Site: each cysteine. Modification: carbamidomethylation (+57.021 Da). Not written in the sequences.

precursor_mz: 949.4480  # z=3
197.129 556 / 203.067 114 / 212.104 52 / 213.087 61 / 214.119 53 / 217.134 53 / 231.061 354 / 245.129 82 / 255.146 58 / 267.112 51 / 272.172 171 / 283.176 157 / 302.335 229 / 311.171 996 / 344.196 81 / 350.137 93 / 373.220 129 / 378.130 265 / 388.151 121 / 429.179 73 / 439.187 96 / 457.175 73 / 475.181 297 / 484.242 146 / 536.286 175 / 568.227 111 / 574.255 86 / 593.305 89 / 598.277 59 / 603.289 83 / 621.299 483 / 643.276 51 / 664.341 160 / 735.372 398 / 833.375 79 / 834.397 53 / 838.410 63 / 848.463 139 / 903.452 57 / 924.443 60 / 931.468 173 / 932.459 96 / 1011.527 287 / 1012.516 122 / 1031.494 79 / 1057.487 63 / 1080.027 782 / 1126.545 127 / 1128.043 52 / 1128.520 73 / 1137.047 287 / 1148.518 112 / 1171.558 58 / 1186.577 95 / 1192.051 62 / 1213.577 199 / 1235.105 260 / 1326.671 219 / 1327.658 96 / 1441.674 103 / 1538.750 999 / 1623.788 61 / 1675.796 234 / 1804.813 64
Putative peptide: DDFPVNPGSLEHPDLSDYLAQYTPR, probability 99%
Mods: none | Chemical formula: C127H184N32O43 | Calculated monoisotopic mass: 2845.3195 Da | Explained intensity: 79% | Bond coverage: 18 of 24 | Precursor neutral mass: 2845.322 Da
Fragment assignments:
197.129 556 = internal PV / 203.067 114 = a2 / 212.104 52 = internal NP / 213.087 61 = internal PD / 214.119 53 = internal VN / 217.134 53 = internal FP-CO / 231.061 354 = b2 / 245.129 82 = internal FP / 255.146 58 = y2-NH3 / 267.112 51 = unknown / 272.172 171 = y2 / 283.176 157 = unknown / 302.335 229 = unknown / 311.171 996 = internal PVN / 344.196 81 = internal FPV / 350.137 93 = a3 / 373.220 129 = y3 / 378.130 265 = b3 / 388.151 121 = unknown / 429.179 73 = unknown / 439.187 96 = unknown / 457.175 73 = b4-H2O / 475.181 297 = b4 / 484.242 146 = internal PGSLE / 536.286 175 = y4 / 568.227 111 = unknown / 574.255 86 = b5 / 593.305 89 = unknown / 598.277 59 = unknown / 603.289 83 = unknown / 621.299 483 = internal PGSLEH / 643.276 51 = unknown / 664.341 160 = y5 / 735.372 398 = y6 / 833.375 79 = unknown / 834.397 53 = unknown / 838.410 63 = y14^2 / 848.463 139 = y7 / 903.452 57 = unknown / 924.443 60 = unknown / 931.468 173 = unknown / 932.459 96 = unknown / 1011.527 287 = y8 / 1012.516 122 = unknown / 1031.494 79 = y18^2 / 1057.487 63 = unknown / 1080.027 782 = y19^2 / 1126.545 127 = y9 / 1128.043 52 = y20-H2O^2 / 1128.520 73 = y20-NH3^2 / 1137.047 287 = y20^2 / 1148.518 112 = unknown / 1171.558 58 = unknown / 1186.577 95 = y21^2 / 1192.051 62 = unknown / 1213.577 199 = y10 / 1235.105 260 = y22^2 / 1326.671 219 = y11 / 1327.658 96 = unknown / 1441.674 103 = unknown / 1538.750 999 = y13 / 1623.788 61 = unknown / 1675.796 234 = y14 / 1804.813 64 = unknown

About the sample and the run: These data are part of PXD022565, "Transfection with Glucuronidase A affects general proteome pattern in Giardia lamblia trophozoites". Organism of origin: Giardia duodenalis assemblage B. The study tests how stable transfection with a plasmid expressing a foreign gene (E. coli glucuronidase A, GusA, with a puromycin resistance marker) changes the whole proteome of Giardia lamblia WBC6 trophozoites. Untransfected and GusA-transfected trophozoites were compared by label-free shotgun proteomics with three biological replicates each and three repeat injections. The sample: strain: WBC6; material: trophozoites; genotype: wild type (untransfected); medium: modified TYI-S-33. Digestion was done with trypsin. Spectra were recorded on Q Exactive HF using HCD fragmentation.